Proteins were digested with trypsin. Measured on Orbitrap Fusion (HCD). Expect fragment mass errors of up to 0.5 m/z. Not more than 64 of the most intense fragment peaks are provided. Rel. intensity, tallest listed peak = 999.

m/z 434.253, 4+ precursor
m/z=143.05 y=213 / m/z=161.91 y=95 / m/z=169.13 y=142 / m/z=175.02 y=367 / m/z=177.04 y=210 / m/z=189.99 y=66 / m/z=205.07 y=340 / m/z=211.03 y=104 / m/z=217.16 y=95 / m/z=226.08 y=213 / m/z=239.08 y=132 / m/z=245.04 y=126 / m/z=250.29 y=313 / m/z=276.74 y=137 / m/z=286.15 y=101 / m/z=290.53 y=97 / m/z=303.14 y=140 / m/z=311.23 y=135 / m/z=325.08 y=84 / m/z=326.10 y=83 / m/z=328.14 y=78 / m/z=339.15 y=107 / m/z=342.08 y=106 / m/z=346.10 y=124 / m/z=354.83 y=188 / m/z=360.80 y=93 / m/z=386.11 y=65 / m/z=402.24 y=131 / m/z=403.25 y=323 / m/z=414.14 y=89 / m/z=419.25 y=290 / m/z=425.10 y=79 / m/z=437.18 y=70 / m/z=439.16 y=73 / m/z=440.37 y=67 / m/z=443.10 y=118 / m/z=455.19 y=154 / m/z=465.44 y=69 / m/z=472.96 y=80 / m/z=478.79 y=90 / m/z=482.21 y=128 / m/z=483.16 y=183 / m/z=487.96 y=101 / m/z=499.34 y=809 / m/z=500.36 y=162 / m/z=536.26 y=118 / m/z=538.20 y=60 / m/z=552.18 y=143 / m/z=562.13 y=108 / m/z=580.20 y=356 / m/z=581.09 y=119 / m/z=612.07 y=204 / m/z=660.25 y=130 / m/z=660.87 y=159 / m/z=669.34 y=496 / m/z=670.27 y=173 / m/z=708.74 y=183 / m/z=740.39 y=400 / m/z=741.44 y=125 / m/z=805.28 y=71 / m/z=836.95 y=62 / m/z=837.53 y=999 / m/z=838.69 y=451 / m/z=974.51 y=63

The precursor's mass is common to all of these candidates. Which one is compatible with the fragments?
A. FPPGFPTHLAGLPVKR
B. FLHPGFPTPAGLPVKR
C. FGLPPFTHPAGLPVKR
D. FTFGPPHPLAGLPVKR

It's C: FGLPPFTHPAGLPVKR.

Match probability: 99%
Annotated peaks:
  175.02 y1
  303.14 y2
  402.24 y3
  499.34 y4
  250.29 y4^2+
  669.34 y6
  740.39 y7
  837.53 y8
  419.25 y8^2+
  974.51 y9
  487.96 y9^2+
  538.20 y10^2+
  612.07 y11^2+
  660.25 y12^2+
  708.74 y13^2+
  205.07 b2
  286.15 y2-NH3
  482.21 y4-NH3
  177.04 a2
  500.36 y4 M+1
  670.27 y6 M+1
  741.44 y7 M+1
  838.69 y8 M+1